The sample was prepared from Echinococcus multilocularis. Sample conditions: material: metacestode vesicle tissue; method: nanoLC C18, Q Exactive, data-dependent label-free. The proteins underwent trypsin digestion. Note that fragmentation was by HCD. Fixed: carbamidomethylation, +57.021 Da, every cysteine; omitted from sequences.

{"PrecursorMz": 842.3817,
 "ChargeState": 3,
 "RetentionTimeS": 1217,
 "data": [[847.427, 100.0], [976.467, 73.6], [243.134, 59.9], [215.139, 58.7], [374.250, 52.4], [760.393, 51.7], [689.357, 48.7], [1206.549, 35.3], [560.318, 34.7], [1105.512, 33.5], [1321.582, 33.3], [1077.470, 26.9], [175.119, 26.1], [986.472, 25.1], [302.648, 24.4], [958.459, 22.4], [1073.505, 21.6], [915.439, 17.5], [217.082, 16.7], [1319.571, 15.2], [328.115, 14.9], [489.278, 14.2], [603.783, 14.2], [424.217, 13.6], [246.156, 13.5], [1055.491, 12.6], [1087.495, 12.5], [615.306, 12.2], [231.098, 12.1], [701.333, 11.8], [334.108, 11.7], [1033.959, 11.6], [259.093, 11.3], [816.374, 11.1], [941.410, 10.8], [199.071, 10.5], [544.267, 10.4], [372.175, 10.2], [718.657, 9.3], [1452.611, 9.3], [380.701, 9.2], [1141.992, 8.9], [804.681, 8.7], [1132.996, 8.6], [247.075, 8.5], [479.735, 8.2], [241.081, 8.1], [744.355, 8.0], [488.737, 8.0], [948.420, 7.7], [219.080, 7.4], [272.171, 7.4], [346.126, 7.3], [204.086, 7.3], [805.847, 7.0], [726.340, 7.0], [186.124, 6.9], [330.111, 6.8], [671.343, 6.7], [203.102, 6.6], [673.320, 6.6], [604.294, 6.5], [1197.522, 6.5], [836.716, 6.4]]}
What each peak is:
mz,ion
175.119,y1 +R
246.156,y2 +A
374.250,y3 +K
489.278,y4 +D
560.318,y5 +A
689.357,y6 +E
760.393,y7 +A
380.701,y7^2
847.427,y8 +S
424.217,y8^2
976.467,y9 +E
488.737,y9^2
1105.512,y10 +E
1206.549,y11 +T
603.783,y11^2
1321.582,y12 +D
1452.611,y13 +M
805.847,y15^2 +AS
941.410,y18^2 +GDV
1033.959,y20^2 +GK
1077.470,y21^2 +S
718.657,y21^3
1141.992,y22^2 +E
804.681,y23^3 +E
243.134,b2 +IE
372.175,b3 +E
701.333,b7
816.374,b8 +D
915.439,b9 +V
986.472,b10 +A
1073.505,b11 +S
1319.571,b13 +MD
671.343,y6-H2O
958.459,y9-H2O
479.735,y9-H2O^2
1087.495,y10-H2O
1132.996,y22-H2O^2
1197.522,y23-H2O^2
1055.491,b11-H2O
215.139,a2
836.716,prec-NH3^3
186.124,int GK
199.071,int ES-H2O
203.102,int TE-CO
217.082,int ES
219.080,int SM
231.098,int TE
241.081,int EE-H2O
247.075,int MD
259.093,int EE
328.115,int EES-H2O
334.108,int SMD
346.126,int EES
Rank 1: IEESGKGDVASMDTEESAEADKAR
Reliability: almost certain, 99%
Theoretical neutral mass: 2524.1235 Da | Intensity explained: 91% | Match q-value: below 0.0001 | Order taken from the database: G5-K6